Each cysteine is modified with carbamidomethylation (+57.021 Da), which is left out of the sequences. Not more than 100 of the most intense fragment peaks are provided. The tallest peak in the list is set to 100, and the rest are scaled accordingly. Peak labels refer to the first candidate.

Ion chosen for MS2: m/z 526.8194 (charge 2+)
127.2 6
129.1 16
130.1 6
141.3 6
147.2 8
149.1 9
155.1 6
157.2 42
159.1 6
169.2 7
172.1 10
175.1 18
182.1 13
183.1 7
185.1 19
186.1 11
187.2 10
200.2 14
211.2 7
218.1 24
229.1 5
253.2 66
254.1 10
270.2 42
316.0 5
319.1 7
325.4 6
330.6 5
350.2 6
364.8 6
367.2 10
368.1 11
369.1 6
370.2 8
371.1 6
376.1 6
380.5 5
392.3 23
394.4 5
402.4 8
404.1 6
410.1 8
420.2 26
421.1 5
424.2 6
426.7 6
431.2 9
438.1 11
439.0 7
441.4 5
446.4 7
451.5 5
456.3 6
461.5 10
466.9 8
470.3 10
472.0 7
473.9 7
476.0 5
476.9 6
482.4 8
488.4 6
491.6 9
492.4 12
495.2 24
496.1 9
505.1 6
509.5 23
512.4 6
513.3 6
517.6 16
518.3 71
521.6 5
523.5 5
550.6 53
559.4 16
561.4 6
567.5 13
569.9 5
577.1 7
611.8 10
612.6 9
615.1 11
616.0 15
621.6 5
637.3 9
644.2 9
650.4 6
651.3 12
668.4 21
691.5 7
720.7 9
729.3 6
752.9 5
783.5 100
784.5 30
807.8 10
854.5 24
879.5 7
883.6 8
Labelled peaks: {"y1": 175.1, "y4": 431.2, "y8": 783.5, "y8++": 392.3, "y9++": 470.3, "b2": 270.2, "b3": 367.2, "b4": 438.1, "y1-H2O": 157.2, "b2-NH3": 253.2, "b3-NH3": 350.2, "b4-H2O": 420.2, "precursor-H2O++": 518.3, "b4-H2O iso1": 421.1, "y8 iso1": 784.5}
Candidate sequences:
1. LRPALAANAR (0.98)
Formula: C45H81N17O12
Calculated monoisotopic mass: 1051.6251 Da
Matched intensity: 37%
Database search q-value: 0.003
From protein: Exodeoxyribonuclease 7 large subunit (xseA, A0AAX3WBZ0)

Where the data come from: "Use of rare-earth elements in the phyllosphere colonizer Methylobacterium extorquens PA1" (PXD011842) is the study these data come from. The sample under study is from Methylorubrum extorquens PA1. Sample conditions: strain: PA1; material: bacterial cells. The protein sample was treated with trypsin for digestion. Setup: Orbitrap Fusion, HCD. Fragment m/z values are accurate only to about 0.5.